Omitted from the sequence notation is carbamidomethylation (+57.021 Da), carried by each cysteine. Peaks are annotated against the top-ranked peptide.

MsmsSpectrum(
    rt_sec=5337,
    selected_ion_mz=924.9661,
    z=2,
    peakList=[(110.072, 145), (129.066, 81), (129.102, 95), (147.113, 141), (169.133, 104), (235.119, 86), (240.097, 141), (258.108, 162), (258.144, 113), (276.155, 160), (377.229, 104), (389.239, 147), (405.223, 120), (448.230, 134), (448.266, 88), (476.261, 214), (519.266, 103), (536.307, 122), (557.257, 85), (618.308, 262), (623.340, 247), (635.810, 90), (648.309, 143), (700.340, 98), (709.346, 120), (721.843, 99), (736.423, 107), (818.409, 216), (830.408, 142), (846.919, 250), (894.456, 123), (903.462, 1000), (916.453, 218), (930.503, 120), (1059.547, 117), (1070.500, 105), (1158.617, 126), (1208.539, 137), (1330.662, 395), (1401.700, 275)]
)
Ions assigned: y1 = 147.113, y2 = 276.155, y3 = 389.239, y4 = 536.307, y5 = 623.340, y6 = 736.423, y8 = 930.503, y9 = 1059.547, y10 = 1158.617, y12 = 1330.662, y13 = 1401.700, y15++ = 818.409, y16++ = 846.919, b4 = 448.230, b5 = 519.266, b11++ = 557.257, y2-H2O = 258.144, b13-H2O++ = 648.309, b14-H2O++ = 721.843, a1 = 129.102, p-NH3++ = 916.453, int. AG = 129.066, int. PH = 235.119, immonium H = 110.072
ID: (carb)-LGPHAGDVEGHLSFLEK (99%)
Modifications: carbamylation on the N-terminus
Calculated monoisotopic mass: 1847.9166 Da
Mass error: +0.6 ppm
Explained intensity: 55%
Bonds covered: 13 of 16
Protein: Apolipoprotein A-IV (APOA4, P06727)
Protein's organism: Homo sapiens
Residues the ladder does not order: P3-H4, G6-D7, G10-H11

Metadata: The sample is from Homo sapiens. Sample details: extract: depleted plasma, basic reversed-phase peptide fraction; fraction: 8. The protease here was trypsin. Ions fragmented via HCD.